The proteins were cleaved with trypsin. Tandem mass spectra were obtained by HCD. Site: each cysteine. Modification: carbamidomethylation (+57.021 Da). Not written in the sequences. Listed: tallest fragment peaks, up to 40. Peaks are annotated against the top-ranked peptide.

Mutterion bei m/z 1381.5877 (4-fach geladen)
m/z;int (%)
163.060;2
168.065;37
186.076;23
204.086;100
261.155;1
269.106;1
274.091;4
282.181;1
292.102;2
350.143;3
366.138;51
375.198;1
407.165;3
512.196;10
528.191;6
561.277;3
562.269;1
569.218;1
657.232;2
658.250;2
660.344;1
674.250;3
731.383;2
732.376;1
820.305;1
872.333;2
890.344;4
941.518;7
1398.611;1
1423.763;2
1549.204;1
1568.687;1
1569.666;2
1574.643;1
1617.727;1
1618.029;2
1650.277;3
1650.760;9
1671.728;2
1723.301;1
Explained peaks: nothing assigned
Assignment: no confident match